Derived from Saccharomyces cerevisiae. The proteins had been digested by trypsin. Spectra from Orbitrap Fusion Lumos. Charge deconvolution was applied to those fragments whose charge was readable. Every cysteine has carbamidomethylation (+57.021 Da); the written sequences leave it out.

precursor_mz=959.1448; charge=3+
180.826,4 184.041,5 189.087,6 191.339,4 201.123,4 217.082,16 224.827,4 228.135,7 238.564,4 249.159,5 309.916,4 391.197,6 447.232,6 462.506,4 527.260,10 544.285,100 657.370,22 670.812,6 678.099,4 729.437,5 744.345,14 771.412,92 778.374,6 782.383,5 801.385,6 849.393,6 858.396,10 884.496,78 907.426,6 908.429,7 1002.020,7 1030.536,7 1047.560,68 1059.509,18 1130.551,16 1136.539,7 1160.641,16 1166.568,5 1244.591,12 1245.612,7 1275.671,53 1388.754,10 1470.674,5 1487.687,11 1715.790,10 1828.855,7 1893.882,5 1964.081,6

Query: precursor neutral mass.
(m/z − 1.00728) × 3 = 2874.413 Da.

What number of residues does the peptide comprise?
Peptide length = 25 residues.

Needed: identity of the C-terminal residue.
It is arginine (R).

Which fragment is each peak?
ion	m/z
y4+	447.232
y5+ +P	544.285
y6+ +L	657.370
y7+ +N	771.412
y8+ +I	884.496
y9+ +Y	1047.560
y10+ +L	1160.641
y11+ +D	1275.671
y12+ +I	1388.754
b2+ +SE	217.082
b9+	1059.509
b10+ +A	1130.551
b11+ +N	1244.591
b13+ +NE	1487.687
b13++	744.345
b15+ +ID	1715.790
b15++	858.396
b16+ +L	1828.855
b20++	1166.568
y5-NH3+	527.260
y9-NH3+	1030.536
b12-H2O++	670.812
b15-H2O++	849.393
a2+	189.087
internal SL	201.123
internal IN	228.135
internal YIN	391.197

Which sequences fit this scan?
SEYSLTQHLANNEIDLYINLPSANR (confidence 0.99)

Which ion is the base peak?
Peak m/z 544.285 -> y5+: the last 5 residues (PSANR), charge 1+.